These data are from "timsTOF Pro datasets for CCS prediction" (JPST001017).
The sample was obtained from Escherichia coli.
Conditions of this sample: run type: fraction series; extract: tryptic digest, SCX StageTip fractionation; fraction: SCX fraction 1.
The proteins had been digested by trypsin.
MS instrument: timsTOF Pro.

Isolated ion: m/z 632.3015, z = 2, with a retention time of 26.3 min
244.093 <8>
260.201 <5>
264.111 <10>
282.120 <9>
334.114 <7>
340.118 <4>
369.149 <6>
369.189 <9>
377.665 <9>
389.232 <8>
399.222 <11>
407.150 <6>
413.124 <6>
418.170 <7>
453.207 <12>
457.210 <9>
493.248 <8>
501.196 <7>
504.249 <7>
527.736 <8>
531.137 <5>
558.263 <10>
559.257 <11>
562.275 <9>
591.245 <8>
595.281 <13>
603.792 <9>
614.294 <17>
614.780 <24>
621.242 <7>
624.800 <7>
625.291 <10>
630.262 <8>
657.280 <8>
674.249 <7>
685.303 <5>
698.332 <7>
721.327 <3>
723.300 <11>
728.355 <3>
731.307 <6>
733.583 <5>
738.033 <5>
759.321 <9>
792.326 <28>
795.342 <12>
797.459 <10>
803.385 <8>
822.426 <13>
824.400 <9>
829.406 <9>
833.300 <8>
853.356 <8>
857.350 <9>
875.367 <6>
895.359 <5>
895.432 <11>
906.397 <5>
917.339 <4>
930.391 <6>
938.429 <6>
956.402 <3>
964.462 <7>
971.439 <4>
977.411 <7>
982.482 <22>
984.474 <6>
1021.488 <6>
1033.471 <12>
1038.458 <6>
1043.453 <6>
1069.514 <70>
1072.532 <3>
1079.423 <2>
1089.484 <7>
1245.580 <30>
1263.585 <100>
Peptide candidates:
1. GHSSAQYSGEIK (confident)
Mods: none | Elemental formula: C53H82N16O20 | Error: -0.5 ppm | Explained intensity: 25% | Cleavages seen: 9 of 11 | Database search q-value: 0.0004 | Organism: Escherichia coli | Precursor neutral mass: 1262.588 Da
Fragment matches:
1069.514: y10+
982.482: y9+
595.281: y11-NH3++
559.257: b11++
264.111: b3-H2O+
857.350: b9-H2O+
282.120: b3+
824.400: y7+
603.792: y11++
389.232: y3+
964.462: y9-H2O+
875.367: b9+
369.149: b4+
731.307: b7+
260.201: y2+